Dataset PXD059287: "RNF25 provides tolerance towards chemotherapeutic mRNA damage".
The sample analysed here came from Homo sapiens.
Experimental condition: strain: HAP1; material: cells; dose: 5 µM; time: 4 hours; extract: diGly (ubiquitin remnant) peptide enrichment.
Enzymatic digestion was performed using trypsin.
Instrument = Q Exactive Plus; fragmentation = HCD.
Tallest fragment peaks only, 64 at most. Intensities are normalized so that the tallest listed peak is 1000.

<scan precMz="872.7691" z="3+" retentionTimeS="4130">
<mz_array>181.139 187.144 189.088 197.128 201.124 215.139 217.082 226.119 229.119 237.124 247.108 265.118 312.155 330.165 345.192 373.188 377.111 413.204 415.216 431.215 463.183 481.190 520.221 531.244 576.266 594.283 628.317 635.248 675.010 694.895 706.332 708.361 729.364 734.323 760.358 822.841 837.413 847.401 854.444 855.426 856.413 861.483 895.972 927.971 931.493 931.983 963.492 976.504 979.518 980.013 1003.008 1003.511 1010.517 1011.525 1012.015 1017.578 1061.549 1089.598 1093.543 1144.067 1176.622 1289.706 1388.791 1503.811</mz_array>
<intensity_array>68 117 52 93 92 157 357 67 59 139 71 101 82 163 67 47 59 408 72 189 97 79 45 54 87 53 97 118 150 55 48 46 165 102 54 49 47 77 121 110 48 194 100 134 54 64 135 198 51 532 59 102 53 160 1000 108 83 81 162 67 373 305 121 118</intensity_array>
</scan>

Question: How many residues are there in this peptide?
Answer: Residue count: 23.

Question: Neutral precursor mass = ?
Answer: First m/z − 1.00728, then × 3: 2615.285 Da.

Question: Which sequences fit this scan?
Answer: TDITYPAGFM(+15.99)DVISIDK(+4.03)TGENFR(+6.02), 0.99

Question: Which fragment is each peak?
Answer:
* 181.14 = y1
* 187.14 = int(IT-CO)
* 189.09 = a2
* 197.13 = int(IT-H2O)
* 201.12 = int(IS)
* 215.14 = int(IT)
* 217.08 = b2
* 226.12 = int(PAG)
* 229.12 = int(DI)
* 237.12 = int(TY-CO)
* 247.11 = int(TY-H2O)
* 265.12 = int(TY)
* 312.16 = b3-H2O
* 330.17 = b3
* 373.19 = int(PAGF)
* 413.20 = b4-H2O
* 431.22 = b4
* 520.22 = int(PAGFM(+15.99))
* 576.27 = b5-H2O
* 594.28 = b5
* 628.32 = y5
* 635.25 = int(PAGFM(+15.99)D)
* 694.90 = y12²⁺
* 729.36 = y6
* 861.48 = y7
* 895.97 = y16-CH4SO²⁺
* 927.97 = y16²⁺
* 931.49 = y17-CH4SO²⁺
* 963.49 = y17²⁺
* 976.50 = y8
* 980.01 = y18-CH4SO²⁺
* 1003.01 = y18-H2O²⁺
* 1003.51 = y18-NH3²⁺
* 1012.02 = y18²⁺
* 1061.55 = y19-CH4SO²⁺
* 1089.60 = y9
* 1093.54 = y19²⁺
* 1144.07 = y20²⁺
* 1176.62 = y10
* 1289.71 = y11
* 1388.79 = y12
* 1503.81 = y13